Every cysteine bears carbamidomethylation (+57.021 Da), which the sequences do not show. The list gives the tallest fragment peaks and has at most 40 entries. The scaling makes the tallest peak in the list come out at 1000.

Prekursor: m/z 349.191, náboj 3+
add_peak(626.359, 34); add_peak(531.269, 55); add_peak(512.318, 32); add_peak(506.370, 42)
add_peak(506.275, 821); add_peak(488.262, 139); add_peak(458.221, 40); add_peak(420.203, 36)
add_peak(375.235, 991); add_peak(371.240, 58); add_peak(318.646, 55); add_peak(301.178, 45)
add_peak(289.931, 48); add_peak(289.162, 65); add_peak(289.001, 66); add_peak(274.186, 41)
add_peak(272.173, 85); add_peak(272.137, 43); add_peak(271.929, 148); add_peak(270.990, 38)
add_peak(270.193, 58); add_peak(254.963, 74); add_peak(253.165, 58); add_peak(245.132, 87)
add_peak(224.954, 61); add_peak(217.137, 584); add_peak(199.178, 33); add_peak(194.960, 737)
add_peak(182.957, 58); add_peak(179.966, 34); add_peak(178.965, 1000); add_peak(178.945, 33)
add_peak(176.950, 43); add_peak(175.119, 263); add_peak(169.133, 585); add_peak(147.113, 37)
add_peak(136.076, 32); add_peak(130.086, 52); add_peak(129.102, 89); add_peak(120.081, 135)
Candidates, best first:
1) IRIENMNR 0.90
Formula: C42H76N16O13S
Theoretical neutral mass: 1044.5498 Da
Intensity explained: 9%
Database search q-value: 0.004
Organism: Homo sapiens
Neutral mass: 1044.551 Da
Order taken from the database: I1-R2, I3-E4
Interpreted peaks:
175.119,y1
253.165,b2-NH3
270.193,b2
272.137,y2-NH3
289.162,y2
420.203,y3
458.221,y7-NH3(2+)
512.318,b4
626.359,b5

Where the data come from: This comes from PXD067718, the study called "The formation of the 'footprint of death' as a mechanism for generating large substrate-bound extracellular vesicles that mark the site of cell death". The sample is from Homo sapiens. Sample conditions: strain: A431; treatment: BH3-mimetic cocktail (ABT-737 plus S63845); dose: 2.5 µM ABT-737, 0.5 µM S63845. Digestion was done with trypsin. The fragmentation method was HCD, and the measurements were made on Orbitrap Eclipse.